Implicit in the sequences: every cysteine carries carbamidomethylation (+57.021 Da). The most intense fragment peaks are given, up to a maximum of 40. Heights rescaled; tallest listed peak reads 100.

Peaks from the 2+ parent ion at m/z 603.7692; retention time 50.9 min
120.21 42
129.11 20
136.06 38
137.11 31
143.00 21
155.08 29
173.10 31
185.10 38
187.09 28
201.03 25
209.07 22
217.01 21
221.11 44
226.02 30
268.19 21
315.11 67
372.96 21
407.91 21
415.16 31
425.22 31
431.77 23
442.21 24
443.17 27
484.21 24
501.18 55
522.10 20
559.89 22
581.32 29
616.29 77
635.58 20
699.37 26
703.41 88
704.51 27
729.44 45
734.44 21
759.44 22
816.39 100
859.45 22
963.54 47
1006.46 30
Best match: ENFSLDWCK[+8.0142]
Certainty: 99%
Mods: a heavy SILAC label on K9 | Molecular formula: C47[13C]6H75N11[15N]2O17S | Theoretical neutral mass: 1205.5267 Da | Error: -2.3 ppm | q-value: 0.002 | Protein match: Thymidylate kinase (DTYMK, P23919) | Location: 110-118 | Species: Homo sapiens | Order not shown by the fragments: E1-N2
Peaks accounted for: {"120.21": "F immonium", "155.08": "y1", "226.02": "b2-H2O", "315.11": "y2", "484.21": "y3-NH3", "501.18": "y3", "616.29": "y4", "729.44": "y5", "816.39": "y6", "963.54": "y7"}

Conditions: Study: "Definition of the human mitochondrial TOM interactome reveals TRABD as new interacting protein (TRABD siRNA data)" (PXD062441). Organism(s): Homo sapiens. Sample details: strain: HEK293 Flp-In T-REx; material: whole cell lysate; medium: SILAC DMEM high glucose with 10% dialyzed FBS; time: 72 h after siRNA transfection; silac mix: TRABD siRNA versus non-targeting siRNA. Enzymatic digestion was performed using trypsin. Mass spectrometer Orbitrap Ascend, fragmentation HCD. MS2 resolution: low (0.5 m/z tolerance).